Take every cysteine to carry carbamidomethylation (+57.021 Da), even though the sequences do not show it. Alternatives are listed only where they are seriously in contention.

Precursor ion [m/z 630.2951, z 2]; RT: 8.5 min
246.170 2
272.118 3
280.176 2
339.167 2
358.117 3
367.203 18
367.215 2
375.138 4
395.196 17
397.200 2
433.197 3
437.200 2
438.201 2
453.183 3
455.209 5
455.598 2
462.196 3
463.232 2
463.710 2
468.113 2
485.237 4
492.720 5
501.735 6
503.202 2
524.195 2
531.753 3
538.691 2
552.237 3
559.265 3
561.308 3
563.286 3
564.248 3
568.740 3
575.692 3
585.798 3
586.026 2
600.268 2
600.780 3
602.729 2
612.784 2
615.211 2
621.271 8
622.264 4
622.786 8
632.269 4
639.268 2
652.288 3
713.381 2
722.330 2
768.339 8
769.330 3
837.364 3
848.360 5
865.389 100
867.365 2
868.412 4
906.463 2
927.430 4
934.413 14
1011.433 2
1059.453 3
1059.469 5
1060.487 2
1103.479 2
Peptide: SLGHPFGATGCR
Match probability: 99%
Mods: only the fixed ones
Formula: C53H82N18O16S
Calculated monoisotopic mass: 1258.5877 Da
Precursor error: -9.6 ppm
Share of listed intensity explained: 56%
Bonds covered: 8 of 11
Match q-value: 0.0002
Measured neutral mass: 1258.576 Da
Fragment assignments: {"y5": 564.248, "y6 +G": 621.271, "y7 +F": 768.339, "y8 +P": 865.389, "y8++": 433.197, "y9++ +H": 501.735, "y10 +G": 1059.469, "b4": 395.196, "b9": 868.412, "b10++ +G": 463.232, "y3-NH3": 375.138, "y8-NH3": 848.360, "y9-H2O++": 492.720, "a4": 367.203}

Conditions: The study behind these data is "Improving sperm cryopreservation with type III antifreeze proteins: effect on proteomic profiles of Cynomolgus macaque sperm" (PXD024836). Conditions of this sample: organism: Macaca fascicularis; material: sperm. Digested with trypsin. The mass spectrometer was timsTOF Pro.